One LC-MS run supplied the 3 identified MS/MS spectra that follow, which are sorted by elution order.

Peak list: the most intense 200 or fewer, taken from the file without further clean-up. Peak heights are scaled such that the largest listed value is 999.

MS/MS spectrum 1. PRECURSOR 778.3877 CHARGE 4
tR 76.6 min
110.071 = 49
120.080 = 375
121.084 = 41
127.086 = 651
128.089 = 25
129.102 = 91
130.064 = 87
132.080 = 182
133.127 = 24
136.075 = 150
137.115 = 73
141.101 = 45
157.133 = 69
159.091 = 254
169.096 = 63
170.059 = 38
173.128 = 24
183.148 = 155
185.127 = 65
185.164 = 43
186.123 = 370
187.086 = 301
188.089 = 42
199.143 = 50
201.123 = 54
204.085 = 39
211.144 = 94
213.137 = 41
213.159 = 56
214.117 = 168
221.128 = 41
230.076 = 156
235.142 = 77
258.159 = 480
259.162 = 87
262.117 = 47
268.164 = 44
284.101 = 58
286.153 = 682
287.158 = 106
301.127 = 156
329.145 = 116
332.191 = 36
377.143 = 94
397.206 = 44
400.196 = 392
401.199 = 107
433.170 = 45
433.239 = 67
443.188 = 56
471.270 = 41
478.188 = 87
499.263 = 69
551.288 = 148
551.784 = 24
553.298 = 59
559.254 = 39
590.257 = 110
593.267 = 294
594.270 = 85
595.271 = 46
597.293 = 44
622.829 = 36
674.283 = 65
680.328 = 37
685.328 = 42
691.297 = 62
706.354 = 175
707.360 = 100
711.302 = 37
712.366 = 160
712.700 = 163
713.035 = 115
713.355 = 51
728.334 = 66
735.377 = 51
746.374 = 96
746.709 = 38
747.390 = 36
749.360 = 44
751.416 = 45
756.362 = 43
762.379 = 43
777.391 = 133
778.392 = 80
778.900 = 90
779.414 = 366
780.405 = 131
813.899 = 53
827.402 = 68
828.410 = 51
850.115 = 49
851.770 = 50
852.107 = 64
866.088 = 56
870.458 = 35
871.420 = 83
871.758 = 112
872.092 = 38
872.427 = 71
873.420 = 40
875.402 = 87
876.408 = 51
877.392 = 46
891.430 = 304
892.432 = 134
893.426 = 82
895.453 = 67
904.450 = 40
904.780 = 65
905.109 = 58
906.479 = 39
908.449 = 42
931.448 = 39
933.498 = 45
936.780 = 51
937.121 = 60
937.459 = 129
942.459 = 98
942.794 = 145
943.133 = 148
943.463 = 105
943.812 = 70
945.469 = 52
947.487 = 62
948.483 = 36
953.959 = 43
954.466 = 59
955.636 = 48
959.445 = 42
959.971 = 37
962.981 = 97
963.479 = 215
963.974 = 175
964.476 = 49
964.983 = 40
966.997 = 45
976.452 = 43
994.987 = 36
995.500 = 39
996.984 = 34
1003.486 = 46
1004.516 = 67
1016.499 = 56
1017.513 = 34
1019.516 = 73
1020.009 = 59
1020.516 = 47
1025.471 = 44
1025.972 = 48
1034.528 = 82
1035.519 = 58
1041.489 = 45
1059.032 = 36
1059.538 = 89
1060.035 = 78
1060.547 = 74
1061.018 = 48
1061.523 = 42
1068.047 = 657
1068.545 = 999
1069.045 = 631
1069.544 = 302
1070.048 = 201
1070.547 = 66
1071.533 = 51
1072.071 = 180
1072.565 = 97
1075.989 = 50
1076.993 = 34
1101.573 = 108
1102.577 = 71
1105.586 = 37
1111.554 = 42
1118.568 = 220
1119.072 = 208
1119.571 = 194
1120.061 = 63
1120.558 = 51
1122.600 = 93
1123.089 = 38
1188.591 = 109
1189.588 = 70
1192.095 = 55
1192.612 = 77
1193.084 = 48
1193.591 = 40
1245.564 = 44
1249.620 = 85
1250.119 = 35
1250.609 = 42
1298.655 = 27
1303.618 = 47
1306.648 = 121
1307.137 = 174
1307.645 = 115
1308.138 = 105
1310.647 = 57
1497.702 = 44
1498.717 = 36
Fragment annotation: [(332.191, "y3 +NAK"), (433.239, "y4 +T"), (593.267, "y5 +C(cam)"), (706.354, "y6 +I"), (891.430, "y8 +NA"), (1004.516, "y9 +I"), (1101.573, "y10 +P"), (551.288, "y10++"), (1188.591, "y11 +S"), (1303.618, "y12 +D"), (1497.702, "y14 +GH"), (749.360, "y14++"), (962.981, "y18++"), (1019.516, "y19++ +I"), (1068.047, "y20++ +P"), (712.366, "y20+++"), (1118.568, "y21++ +T"), (1192.095, "y22++ +F"), (1306.648, "y24++ +DN"), (871.420, "y24+++"), (942.459, "y26+++ +NV"), (286.153, "b2 +VW"), (400.196, "b3 +N"), (499.263, "b4 +V"), (728.334, "b6 +DN"), (875.402, "b7 +F"), (976.452, "b8 +T"), (904.450, "b16++"), (129.102, "y1-H2O"), (201.123, "y2-NH3"), (953.959, "y18-H2O++"), (954.466, "y18-NH3++"), (1059.032, "y20-H2O++"), (1059.538, "y20-NH3++"), (711.302, "b6-NH3"), (827.402, "b15-NH3++"), (895.453, "b16-H2O++"), (996.984, "b18-NH3++"), (258.159, "a2"), (471.270, "a4"), (778.392, "parent++++"), (157.133, "int. AI-CO"), (183.148, "int. PI-CO"), (185.127, "int. AI"), (186.123, "int. KG"), (211.144, "int. PI"), (214.117, "int. NV"), (230.076, "int. DN"), (262.117, "int. NF"), (268.164, "int. PIG"), (301.127, "int. WN"), (329.145, "int. NVD"), (377.143, "int. DNF"), (397.206, "int. PIGE"), (443.188, "int. NVDN"), (478.188, "int. DNFT"), (110.071, "H immonium"), (120.080, "F immonium"), (159.091, "W immonium"), (121.084, "F immonium iso1"), (259.162, "a2 iso1"), (287.158, "b2 iso1"), (401.199, "b3 iso1"), (594.270, "y5 iso1"), (595.271, "y5 iso2"), (707.360, "y6 iso1"), (712.700, "y20+++ iso1"), (713.035, "y20+++ iso2"), (871.758, "y24+++ iso1"), (872.092, "y24+++ iso2"), (872.427, "y24+++ iso3"), (876.408, "b7 iso1"), (892.432, "y8 iso1"), (942.794, "y26+++ iso1"), (943.133, "y26+++ iso2"), (943.463, "y26+++ iso3"), (963.479, "y18++ iso1"), (963.974, "y18++ iso2"), (964.476, "y18++ iso3"), (1020.009, "y19++ iso1"), (1020.516, "y19++ iso2"), (1060.035, "y20-NH3++ iso1"), (1068.545, "y20++ iso1"), (1069.045, "y20++ iso2"), (1069.544, "y20++ iso3"), (1102.577, "y10 iso1"), (1119.072, "y21++ iso1"), (1119.571, "y21++ iso2"), (1189.588, "y11 iso1"), (1498.717, "y14 iso1")]
Peptide call: VWNVDNFTPIGEIKGHDSPINAIC(cam)TNAK
P(correct): 0.99
Mass error: -2.4 ppm; Taxon: Homo sapiens; Residues whose order the peaks leave open: V1-W2, D5-N6, G11-K14, G15-H16, N21-A22, N26-K28

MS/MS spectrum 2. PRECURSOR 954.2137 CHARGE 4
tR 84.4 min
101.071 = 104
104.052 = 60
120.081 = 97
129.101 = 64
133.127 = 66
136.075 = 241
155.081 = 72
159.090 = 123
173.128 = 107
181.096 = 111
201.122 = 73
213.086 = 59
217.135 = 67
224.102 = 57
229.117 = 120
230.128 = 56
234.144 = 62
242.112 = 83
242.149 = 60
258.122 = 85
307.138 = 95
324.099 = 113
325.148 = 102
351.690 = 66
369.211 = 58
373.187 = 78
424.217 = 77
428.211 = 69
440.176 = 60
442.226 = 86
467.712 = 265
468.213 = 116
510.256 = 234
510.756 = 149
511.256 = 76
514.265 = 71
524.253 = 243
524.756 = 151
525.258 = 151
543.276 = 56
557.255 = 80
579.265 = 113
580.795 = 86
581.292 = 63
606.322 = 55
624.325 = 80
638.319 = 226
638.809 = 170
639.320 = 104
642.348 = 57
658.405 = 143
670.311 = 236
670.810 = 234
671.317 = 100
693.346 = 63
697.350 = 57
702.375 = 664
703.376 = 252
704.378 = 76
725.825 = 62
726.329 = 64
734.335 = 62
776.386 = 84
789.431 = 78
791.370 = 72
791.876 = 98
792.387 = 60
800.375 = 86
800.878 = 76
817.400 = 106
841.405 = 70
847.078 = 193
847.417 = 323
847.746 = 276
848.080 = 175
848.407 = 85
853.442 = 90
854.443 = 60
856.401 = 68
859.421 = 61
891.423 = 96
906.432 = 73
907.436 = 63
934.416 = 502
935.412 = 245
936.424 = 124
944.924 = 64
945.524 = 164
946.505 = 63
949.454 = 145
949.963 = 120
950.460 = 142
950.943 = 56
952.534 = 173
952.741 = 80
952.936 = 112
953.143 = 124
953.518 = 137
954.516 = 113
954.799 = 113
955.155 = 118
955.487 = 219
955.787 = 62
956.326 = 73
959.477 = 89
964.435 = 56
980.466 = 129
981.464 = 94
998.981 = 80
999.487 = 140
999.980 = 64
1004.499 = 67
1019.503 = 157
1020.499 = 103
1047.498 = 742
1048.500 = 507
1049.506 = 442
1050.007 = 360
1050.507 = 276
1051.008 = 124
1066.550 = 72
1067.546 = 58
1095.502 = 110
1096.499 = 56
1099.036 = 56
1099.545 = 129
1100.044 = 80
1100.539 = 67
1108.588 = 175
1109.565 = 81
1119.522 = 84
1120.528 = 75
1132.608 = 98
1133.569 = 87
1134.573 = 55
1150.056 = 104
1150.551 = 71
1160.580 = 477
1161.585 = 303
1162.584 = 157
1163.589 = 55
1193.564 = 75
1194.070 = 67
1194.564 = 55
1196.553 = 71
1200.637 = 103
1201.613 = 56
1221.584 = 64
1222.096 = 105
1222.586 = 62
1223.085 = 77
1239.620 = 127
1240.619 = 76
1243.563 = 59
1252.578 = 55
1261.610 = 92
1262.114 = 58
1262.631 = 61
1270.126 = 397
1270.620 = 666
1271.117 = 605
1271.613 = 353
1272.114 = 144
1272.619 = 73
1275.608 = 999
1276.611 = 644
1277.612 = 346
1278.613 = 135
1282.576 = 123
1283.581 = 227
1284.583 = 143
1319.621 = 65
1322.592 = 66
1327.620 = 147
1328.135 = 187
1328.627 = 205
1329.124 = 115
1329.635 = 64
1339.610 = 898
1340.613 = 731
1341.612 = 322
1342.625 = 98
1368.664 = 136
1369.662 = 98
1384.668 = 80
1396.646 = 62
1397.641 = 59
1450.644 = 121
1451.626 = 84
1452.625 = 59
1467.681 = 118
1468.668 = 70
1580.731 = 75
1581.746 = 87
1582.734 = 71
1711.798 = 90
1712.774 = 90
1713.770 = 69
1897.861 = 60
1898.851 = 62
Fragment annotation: [(234.144, "y2 +SK"), (702.375, "y6"), (351.690, "y6++"), (817.400, "y7 +D"), (980.466, "y8 +Y"), (1095.502, "y9 +D"), (1339.610, "y11 +PF"), (670.311, "y11++"), (1467.681, "y12 +Q"), (734.335, "y12++"), (1580.731, "y13 +L"), (1711.798, "y14 +M"), (856.401, "y14++"), (1897.861, "y16 +SV"), (949.454, "y16++"), (998.981, "y17++ +V"), (1099.036, "y19++ +VT"), (1221.584, "y22++ +GST"), (1270.126, "y23++ +P"), (847.078, "y23+++"), (1327.620, "y24++ +D"), (324.099, "b2 +YC(cam)"), (579.265, "b4 +VR"), (934.416, "b8"), (467.712, "b8++"), (1047.498, "b9 +I"), (524.253, "b9++"), (1160.580, "b10 +I"), (580.795, "b10++"), (1275.608, "b11 +D"), (638.319, "b11++"), (129.101, "y1-H2O"), (800.375, "y7-NH3"), (1322.592, "y11-NH3"), (1450.644, "y12-NH3"), (725.825, "y12-NH3++"), (1261.610, "y23-NH3++"), (1019.503, "a9"), (155.081, "int. PG"), (173.128, "int. TV-CO"), (201.122, "int. TV"), (213.086, "int. DP"), (224.102, "int. PGS-H2O"), (229.117, "int. ID"), (242.112, "int. PGS"), (242.149, "int. LQ"), (373.187, "int. MLQ"), (442.226, "int. PGSTV"), (543.276, "int. PGSTVT"), (101.071, "Q immonium"), (104.052, "M immonium"), (120.081, "F immonium"), (136.075, "Y immonium"), (468.213, "b8++ iso1"), (524.756, "b9++ iso1"), (525.258, "b9++ iso2"), (581.292, "b10++ iso1"), (670.810, "y11++ iso1"), (671.317, "y11++ iso2"), (703.376, "y6 iso1"), (704.378, "y6 iso2"), (726.329, "y12-NH3++ iso1"), (847.417, "y23+++ iso1"), (847.746, "y23+++ iso2"), (848.080, "y23+++ iso3"), (935.412, "b8 iso1"), (936.424, "b8 iso2"), (949.963, "y16++ iso1"), (950.460, "y16++ iso2"), (981.464, "y8 iso1"), (999.487, "y17++ iso1"), (999.980, "y17++ iso2"), (1020.499, "a9 iso1"), (1048.500, "b9 iso1"), (1049.506, "b9 iso2"), (1050.507, "b9 iso3"), (1096.499, "y9 iso1"), (1099.545, "y19++ iso1"), (1100.044, "y19++ iso2"), (1100.539, "y19++ iso3"), (1161.585, "b10 iso1"), (1162.584, "b10 iso2"), (1163.589, "b10 iso3"), (1222.096, "y22++ iso1"), (1262.114, "y23-NH3++ iso1"), (1270.620, "y23++ iso1"), (1271.117, "y23++ iso2"), (1271.613, "y23++ iso3"), (1276.611, "b11 iso1"), (1277.612, "b11 iso2"), (1278.613, "b11 iso3"), (1340.613, "y11 iso1"), (1341.612, "y11 iso2"), (1342.625, "y11 iso3"), (1581.746, "y13 iso1"), (1898.851, "y16 iso1")]
Peptide call: YC(cam)VRPNSGIIDPGSTVTVSVMLQPFDYDPNEKSK
P(correct): 0.99
Mass error: -3.5 ppm; Taxon: Homo sapiens; Residues whose order the peaks leave open: Y1-C2, V3-R4, P5-G8, G13-T15, V16-T17, S19-V20, P24-F25, P29-K32, S33-K34

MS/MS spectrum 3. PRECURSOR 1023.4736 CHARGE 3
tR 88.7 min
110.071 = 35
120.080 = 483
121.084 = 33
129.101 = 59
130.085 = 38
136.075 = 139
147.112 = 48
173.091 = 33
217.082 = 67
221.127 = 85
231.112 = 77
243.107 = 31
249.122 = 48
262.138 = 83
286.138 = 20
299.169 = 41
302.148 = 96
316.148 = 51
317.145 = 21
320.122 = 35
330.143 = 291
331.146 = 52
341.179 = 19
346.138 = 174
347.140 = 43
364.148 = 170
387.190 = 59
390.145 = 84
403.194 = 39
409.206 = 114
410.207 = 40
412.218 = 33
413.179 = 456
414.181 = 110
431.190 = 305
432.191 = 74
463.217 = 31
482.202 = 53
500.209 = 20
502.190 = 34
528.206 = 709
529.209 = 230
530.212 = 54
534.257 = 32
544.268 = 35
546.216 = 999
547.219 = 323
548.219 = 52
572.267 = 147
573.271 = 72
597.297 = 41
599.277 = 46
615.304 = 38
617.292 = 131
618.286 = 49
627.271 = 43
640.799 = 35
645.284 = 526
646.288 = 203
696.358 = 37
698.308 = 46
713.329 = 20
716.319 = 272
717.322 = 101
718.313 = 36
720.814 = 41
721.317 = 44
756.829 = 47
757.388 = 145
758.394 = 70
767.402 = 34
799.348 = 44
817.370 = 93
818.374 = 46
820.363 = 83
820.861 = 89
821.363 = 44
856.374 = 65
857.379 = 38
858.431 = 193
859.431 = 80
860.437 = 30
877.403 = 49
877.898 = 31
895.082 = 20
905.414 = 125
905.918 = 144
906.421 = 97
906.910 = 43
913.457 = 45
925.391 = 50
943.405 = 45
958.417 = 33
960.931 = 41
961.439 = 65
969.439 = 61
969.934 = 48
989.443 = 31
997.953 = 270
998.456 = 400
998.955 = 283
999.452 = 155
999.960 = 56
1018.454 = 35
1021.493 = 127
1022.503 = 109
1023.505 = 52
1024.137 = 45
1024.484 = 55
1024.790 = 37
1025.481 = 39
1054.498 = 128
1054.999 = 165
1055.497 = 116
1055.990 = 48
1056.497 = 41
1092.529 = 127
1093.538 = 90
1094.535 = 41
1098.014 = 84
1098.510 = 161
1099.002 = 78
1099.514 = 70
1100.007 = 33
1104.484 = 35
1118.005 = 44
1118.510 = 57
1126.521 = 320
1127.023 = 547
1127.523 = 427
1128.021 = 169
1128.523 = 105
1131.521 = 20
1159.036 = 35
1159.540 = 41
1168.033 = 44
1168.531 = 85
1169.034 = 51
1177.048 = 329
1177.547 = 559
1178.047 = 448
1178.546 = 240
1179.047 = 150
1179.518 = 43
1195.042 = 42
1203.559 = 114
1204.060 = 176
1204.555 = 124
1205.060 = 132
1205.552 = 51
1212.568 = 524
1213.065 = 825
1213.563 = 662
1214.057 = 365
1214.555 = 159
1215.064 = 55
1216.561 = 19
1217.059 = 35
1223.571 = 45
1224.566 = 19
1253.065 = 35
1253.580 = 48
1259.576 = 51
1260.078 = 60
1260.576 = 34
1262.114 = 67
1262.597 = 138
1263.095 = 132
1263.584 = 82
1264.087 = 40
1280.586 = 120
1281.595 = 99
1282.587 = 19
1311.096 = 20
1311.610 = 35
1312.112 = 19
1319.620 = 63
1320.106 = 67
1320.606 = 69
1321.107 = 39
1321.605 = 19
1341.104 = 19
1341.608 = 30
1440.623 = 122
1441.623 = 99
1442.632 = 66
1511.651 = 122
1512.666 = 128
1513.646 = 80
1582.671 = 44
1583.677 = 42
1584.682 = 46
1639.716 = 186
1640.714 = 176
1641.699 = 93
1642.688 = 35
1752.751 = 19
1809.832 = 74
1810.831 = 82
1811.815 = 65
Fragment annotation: [(147.112, "y1 +K"), (262.138, "y2 +D"), (409.206, "y3 +F"), (572.267, "y4 +Y"), (757.388, "y6 +GK"), (858.431, "y7 +T"), (1021.493, "y8 +Y"), (1092.529, "y9 +A"), (1223.571, "y10 +M"), (1280.586, "y11 +G"), (640.799, "y11++"), (1440.623, "y12 +C(cam)"), (720.814, "y12++"), (1511.651, "y13 +A"), (1639.716, "y15 +GA"), (820.363, "y15++"), (1809.832, "y17 +GL"), (905.414, "y17++"), (969.439, "y18++ +Q"), (997.953, "y19++ +G"), (1054.498, "y20++ +L"), (1098.014, "y21++ +S"), (1126.521, "y22++ +G"), (1177.048, "y23++ +T"), (1212.568, "y24++ +A"), (1319.620, "y26++ +DV"), (330.143, "b3 +(pyro)-QAF"), (431.190, "b4 +T"), (546.216, "b5 +D"), (645.284, "b6 +V"), (716.319, "b7 +A"), (817.370, "b8 +T"), (1131.521, "b12"), (1259.576, "b13 +Q"), (129.101, "y1-H2O"), (130.085, "y1-NH3"), (960.931, "y18-NH3++"), (989.443, "y19-NH3++"), (1118.005, "y22-NH3++"), (1168.033, "y23-H2O++"), (1168.531, "y23-NH3++"), (1203.559, "y24-H2O++"), (1311.096, "y26-NH3++"), (413.179, "b4-H2O"), (528.206, "b5-H2O"), (627.271, "b6-H2O"), (698.308, "b7-H2O"), (856.374, "b9-H2O"), (943.405, "b10-H2O"), (302.148, "a3"), (403.194, "a4"), (617.292, "a6"), (173.091, "int. AT"), (217.082, "int. TD"), (221.127, "int. FT-CO"), (231.112, "int. FT-H2O"), (243.107, "int. GQG"), (249.122, "int. FT"), (286.138, "int. DVA"), (299.169, "int. LGQ"), (316.148, "int. TDV"), (317.145, "int. ATGS"), (346.138, "int. FTD-H2O"), (364.148, "int. FTD"), (463.217, "int. FTDV"), (120.080, "F immonium"), (136.075, "Y immonium"), (121.084, "F immonium iso1"), (331.146, "b3 iso1"), (347.140, "int. FTD-H2O iso1"), (410.207, "y3 iso1"), (414.181, "b4-H2O iso1"), (432.191, "b4 iso1"), (529.209, "b5-H2O iso1"), (530.212, "b5-H2O iso2"), (547.219, "b5 iso1"), (548.219, "b5 iso2"), (573.271, "y4 iso1"), (646.288, "b6 iso1"), (717.322, "b7 iso1"), (721.317, "y12++ iso1"), (758.394, "y6 iso1"), (818.374, "b8 iso1"), (820.861, "y15++ iso1"), (821.363, "y15++ iso2"), (857.379, "b9-H2O iso1"), (859.431, "y7 iso1"), (860.437, "y7 iso2"), (905.918, "y17++ iso1"), (906.421, "y17++ iso2"), (961.439, "y18-NH3++ iso1"), (969.934, "y18++ iso1"), (998.456, "y19++ iso1"), (998.955, "y19++ iso2"), (999.452, "y19++ iso3"), (1022.503, "y8 iso1"), (1023.505, "y8 iso2"), (1054.999, "y20++ iso1"), (1055.497, "y20++ iso2"), (1055.990, "y20++ iso3"), (1093.538, "y9 iso1"), (1094.535, "y9 iso2"), (1098.510, "y21++ iso1"), (1118.510, "y22-NH3++ iso1"), (1127.023, "y22++ iso1"), (1127.523, "y22++ iso2"), (1128.021, "y22++ iso3"), (1169.034, "y23-NH3++ iso1"), (1177.547, "y23++ iso1"), (1178.047, "y23++ iso2"), (1178.546, "y23++ iso3"), (1204.060, "y24-H2O++ iso1"), (1204.555, "y24-H2O++ iso2"), (1205.060, "y24-H2O++ iso3"), (1213.065, "y24++ iso1"), (1213.563, "y24++ iso2"), (1214.057, "y24++ iso3"), (1224.566, "y10 iso1"), (1260.576, "b13 iso1"), (1281.595, "y11 iso1"), (1282.587, "y11 iso2"), (1441.623, "y12 iso1"), (1442.632, "y12 iso2"), (1512.666, "y13 iso1"), (1640.714, "y15 iso1"), (1810.831, "y17 iso1")]
Peptide call: (pyro)-QAFTDVATGSLGQGLGAAC(cam)GMAYTGKYFDK
P(correct): 0.99
Mass error: -2.1 ppm; Taxon: Homo sapiens; Residues whose order the peaks leave open: Q1-F3, G14-L15, G16-A17, G25-K26

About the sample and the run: The material is from Homo sapiens. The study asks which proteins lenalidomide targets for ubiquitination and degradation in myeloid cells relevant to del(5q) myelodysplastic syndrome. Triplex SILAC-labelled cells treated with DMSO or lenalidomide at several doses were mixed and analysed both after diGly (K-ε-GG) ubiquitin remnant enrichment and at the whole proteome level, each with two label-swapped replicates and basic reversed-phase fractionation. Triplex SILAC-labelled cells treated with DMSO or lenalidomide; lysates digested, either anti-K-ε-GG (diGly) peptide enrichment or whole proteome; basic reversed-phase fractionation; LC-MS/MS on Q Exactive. The sample: extract: whole proteome; method: triplex SILAC (light/medium/heavy), basic reversed-phase fractionation, Q Exactive; silac mix: light lenalidomide 1 uM, medium lenalidomide 10 uM, heavy DMSO; fraction: 21. For digestion, trypsin was used. Fragmentation | HCD.